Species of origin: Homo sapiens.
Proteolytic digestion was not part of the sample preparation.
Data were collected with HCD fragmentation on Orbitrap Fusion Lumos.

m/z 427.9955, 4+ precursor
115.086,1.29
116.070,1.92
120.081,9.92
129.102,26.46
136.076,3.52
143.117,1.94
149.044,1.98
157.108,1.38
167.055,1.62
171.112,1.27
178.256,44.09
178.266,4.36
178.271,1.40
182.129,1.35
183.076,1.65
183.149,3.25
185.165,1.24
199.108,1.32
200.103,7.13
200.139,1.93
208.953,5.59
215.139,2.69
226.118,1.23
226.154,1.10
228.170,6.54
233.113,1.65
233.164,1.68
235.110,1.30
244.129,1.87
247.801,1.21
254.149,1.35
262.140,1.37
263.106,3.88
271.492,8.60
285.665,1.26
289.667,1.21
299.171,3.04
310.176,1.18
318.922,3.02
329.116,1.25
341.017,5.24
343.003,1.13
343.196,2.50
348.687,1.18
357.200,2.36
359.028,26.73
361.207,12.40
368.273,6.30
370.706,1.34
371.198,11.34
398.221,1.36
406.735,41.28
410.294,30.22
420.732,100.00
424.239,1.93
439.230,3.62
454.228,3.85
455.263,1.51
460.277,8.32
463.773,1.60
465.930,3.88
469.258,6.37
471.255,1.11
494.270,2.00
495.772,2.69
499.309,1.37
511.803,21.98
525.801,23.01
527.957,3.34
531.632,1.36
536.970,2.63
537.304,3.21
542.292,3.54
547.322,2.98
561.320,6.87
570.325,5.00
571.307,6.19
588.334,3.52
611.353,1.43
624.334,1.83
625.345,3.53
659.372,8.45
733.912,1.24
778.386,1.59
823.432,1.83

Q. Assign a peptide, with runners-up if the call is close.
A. RHGRAYVPIAQVKDV
How sure: 0.99

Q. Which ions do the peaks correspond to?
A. b7 2+ at 420.732, b9 2+ at 525.801, y3 at 361.207, b6 2+ at 371.198, y6 at 659.372, y4 at 460.277, b10 2+ at 561.320, b8 2+ at 469.258, y5-NH3 at 571.307, y5-H2O at 570.325, b11 2+ at 625.345, y5 at 588.334, imm(Y) at 136.076, int. AQV at 299.171, y3-H2O at 343.196, b7-NH3 at 823.432, y2 at 233.113, b4 2+ at 254.149, y5-H2O 2+ at 285.665, b6 3+ at 247.801, b5 2+ at 289.667, int. QVKD at 471.255